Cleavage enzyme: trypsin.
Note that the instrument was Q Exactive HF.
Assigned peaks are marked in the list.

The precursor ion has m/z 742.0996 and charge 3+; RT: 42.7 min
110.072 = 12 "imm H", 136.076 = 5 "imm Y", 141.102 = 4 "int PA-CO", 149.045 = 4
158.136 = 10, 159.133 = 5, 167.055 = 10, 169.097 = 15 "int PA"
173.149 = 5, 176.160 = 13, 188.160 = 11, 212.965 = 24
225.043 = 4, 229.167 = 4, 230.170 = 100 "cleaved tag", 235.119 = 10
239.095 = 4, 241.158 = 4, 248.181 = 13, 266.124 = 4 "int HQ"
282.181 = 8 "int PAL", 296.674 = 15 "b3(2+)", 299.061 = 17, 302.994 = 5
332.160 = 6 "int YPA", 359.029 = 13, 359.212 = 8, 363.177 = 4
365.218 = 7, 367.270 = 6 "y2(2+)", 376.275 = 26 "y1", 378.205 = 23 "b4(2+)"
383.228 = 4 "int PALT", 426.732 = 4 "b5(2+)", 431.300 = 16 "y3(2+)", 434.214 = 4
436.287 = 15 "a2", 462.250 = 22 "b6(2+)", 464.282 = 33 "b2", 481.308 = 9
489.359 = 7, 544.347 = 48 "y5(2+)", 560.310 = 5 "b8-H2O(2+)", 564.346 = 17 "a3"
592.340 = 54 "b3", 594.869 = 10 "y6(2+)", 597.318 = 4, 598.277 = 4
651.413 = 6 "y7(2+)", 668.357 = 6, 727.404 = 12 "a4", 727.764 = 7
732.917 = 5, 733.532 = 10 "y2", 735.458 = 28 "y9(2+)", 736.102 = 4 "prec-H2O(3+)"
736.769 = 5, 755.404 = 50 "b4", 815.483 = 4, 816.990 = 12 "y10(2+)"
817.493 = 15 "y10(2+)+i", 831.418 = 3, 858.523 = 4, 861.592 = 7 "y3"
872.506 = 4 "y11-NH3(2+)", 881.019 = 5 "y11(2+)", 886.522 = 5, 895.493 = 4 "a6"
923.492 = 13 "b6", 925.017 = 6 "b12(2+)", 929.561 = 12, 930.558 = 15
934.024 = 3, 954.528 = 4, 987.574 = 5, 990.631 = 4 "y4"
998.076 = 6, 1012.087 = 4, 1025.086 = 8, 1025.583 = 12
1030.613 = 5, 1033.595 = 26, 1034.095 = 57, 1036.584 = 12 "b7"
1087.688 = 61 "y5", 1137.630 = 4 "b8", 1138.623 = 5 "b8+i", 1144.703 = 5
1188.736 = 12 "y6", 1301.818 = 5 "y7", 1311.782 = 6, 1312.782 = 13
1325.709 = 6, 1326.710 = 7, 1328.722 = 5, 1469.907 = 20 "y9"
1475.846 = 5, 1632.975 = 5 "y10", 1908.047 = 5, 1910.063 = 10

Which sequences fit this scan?
(tmt)-PHQYPALTPEQK(tmt)K(tmt)
Confidence: almost certain

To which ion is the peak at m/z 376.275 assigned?
The signal at m/z 376.275 is annotated y1: the last residue (K), charge 1+.

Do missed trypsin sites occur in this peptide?
Cleavage did not occur after K12; the total is 1.